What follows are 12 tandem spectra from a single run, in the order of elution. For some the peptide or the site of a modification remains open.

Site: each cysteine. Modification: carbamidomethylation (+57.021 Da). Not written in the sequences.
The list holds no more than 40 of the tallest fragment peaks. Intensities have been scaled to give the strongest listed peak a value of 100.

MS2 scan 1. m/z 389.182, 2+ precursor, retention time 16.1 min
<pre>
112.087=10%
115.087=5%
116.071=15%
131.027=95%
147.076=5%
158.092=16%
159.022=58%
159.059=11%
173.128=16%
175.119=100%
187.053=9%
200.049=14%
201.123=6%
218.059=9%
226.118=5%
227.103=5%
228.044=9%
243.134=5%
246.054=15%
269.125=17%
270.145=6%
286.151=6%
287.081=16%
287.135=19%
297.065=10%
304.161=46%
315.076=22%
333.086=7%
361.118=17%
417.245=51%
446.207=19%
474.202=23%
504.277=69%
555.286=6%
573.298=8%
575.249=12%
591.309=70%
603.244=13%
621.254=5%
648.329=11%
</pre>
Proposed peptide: not identified

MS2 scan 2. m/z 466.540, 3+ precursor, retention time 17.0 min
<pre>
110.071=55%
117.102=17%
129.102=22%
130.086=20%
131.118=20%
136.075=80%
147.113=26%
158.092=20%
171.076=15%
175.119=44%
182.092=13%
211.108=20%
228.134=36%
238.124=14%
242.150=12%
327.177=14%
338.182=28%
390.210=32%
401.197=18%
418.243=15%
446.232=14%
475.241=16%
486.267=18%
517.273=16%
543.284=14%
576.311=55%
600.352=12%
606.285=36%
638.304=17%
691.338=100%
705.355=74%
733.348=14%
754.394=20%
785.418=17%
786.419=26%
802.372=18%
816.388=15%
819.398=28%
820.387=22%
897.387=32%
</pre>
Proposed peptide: unidentified

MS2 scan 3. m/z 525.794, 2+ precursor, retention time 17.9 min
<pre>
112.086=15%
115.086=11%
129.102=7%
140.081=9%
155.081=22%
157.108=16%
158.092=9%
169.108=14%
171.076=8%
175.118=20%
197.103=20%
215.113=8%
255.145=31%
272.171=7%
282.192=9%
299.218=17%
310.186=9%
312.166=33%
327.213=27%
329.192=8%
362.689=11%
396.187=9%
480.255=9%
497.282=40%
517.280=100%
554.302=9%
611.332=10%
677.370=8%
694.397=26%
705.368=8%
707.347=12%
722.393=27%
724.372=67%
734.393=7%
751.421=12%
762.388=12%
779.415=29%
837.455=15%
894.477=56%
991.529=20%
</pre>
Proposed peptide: RATPAPAGPGR 0.50; or ARTPAPAGPGR 0.25
These differ by one swap of neighbours.
Interpreted peaks under the best match:
m/z 175.118: y1
m/z 554.302: y6
m/z 894.477: y10
m/z 329.192: b3
m/z 497.282: b5
m/z 722.393: b8
m/z 157.108: y1-H2O
m/z 158.092: y1-NH3
m/z 215.113: y2-NH3
m/z 312.166: b3-NH3
m/z 480.255: b5-NH3
m/z 705.368: b8-NH3
m/z 694.397: a8
m/z 517.280: prec-NH3^2
m/z 155.081: internal GP
m/z 112.086: imm(R-NH3)

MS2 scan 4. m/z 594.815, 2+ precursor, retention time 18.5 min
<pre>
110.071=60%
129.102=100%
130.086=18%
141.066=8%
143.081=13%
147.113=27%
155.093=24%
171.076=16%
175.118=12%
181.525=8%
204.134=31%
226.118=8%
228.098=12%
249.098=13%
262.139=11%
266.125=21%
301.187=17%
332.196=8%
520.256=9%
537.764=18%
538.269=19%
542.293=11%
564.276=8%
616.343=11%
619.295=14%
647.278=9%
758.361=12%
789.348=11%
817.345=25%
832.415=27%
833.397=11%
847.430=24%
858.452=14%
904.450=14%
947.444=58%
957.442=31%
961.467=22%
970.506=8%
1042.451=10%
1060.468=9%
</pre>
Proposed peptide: LKDSEAELQR 0.90
Intensity explained: 16%
Backbone bonds with an ion: 5 of 9
Interpreted peaks:
m/z 175.118: y1
m/z 616.343: y5
m/z 832.415: y7
m/z 947.444: y8
m/z 538.269: y9^2

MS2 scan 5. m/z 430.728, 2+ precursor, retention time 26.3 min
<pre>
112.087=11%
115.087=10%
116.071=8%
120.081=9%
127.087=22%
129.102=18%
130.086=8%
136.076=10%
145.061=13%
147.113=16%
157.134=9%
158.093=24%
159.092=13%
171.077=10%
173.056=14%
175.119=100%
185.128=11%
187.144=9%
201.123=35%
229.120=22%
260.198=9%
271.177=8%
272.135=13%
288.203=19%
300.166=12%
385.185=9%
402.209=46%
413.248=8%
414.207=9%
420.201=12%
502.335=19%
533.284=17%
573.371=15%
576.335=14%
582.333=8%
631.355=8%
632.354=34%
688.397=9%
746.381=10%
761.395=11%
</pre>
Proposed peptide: unknown

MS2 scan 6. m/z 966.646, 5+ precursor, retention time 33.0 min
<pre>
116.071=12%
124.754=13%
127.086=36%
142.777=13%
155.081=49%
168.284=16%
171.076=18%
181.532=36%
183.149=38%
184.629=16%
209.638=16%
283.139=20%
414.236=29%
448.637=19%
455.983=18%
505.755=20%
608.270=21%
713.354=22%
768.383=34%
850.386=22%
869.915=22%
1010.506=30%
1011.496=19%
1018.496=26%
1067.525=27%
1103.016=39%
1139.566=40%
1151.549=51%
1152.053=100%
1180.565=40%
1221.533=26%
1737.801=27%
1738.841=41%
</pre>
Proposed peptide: no peptide assigned

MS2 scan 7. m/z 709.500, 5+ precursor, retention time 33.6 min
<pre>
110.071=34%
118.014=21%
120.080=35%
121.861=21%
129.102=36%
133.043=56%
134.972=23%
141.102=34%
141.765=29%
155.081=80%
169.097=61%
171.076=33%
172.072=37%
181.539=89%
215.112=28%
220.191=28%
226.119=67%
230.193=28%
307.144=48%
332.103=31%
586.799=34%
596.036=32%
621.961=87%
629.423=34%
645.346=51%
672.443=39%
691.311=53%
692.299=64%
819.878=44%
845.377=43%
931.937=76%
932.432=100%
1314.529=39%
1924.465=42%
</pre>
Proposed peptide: GNCFCYGHASQCAPAPGAPAHAEGMVHGACICK 0.60
Interpreted peaks:
m/z 307.144: y2
m/z 845.377: y7
m/z 172.072: b2
m/z 332.103: b3
m/z 129.102: y1-H2O
m/z 110.071: imm(H)
m/z 120.080: imm(F)
m/z 133.043: imm(C(cam))

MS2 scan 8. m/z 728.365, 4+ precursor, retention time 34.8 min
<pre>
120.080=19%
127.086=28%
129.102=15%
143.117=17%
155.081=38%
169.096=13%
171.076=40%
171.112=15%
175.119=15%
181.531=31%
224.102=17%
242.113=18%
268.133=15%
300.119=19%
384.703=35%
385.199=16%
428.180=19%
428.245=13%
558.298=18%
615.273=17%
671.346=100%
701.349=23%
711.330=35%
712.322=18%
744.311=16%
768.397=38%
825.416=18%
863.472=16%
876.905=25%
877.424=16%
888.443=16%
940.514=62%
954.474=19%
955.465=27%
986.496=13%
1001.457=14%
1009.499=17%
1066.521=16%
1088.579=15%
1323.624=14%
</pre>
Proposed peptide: no confident match

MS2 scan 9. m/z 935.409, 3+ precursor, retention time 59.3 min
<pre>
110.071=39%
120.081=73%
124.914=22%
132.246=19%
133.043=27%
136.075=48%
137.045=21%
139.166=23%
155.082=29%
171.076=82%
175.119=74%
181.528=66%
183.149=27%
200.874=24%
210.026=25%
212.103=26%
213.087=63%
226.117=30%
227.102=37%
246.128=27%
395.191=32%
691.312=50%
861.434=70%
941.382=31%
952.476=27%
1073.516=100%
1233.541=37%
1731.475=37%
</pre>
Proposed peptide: unknown

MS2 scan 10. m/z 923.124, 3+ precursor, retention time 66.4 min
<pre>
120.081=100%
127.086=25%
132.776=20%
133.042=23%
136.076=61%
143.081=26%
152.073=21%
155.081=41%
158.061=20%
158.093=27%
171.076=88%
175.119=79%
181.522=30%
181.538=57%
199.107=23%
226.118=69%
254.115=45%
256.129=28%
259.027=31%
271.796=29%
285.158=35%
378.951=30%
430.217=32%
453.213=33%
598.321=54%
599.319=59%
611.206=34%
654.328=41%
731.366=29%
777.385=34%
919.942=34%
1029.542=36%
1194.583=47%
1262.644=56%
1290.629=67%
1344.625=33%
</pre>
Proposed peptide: no reliable match

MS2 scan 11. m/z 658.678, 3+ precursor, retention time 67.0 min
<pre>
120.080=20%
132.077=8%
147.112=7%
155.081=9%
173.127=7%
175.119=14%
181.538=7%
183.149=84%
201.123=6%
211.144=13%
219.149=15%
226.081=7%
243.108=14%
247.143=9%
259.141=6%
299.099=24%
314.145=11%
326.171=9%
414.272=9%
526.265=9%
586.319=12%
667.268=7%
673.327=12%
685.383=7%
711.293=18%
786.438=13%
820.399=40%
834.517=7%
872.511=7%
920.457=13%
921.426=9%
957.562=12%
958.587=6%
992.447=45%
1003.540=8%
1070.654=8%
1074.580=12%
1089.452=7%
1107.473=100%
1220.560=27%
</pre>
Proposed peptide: not identified

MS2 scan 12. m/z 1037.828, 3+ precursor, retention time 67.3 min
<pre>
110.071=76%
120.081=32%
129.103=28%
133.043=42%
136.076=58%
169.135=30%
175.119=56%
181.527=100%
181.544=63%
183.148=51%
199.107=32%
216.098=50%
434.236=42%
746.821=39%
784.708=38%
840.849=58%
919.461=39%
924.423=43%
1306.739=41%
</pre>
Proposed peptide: no peptide assigned

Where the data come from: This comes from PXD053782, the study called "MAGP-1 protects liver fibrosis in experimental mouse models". The biological source of the sample is Mus musculus. The study asks how loss of the microfibril protein MFAP-2 affects the extracellular matrix in fibrotic mouse liver. Livers from Mfap2 knockout mice and wild-type littermates, both given carbon tetrachloride (CCl4) for 8 weeks, were decellularized, and the insoluble matrisome of the scaffolds was compared by label-free proteomics. Sample details: material: liver extracellular matrix scaffold; genotype: wild type (Mfap2+/+ littermate); treatment: carbon tetrachloride (CCl4) injection; time: 8 weeks of CCl4; extract: decellularized insoluble matrix, in-solution digest. Enzyme used for proteolysis: trypsin. Precursors were fragmented using HCD; instrument: LTQ Orbitrap Elite.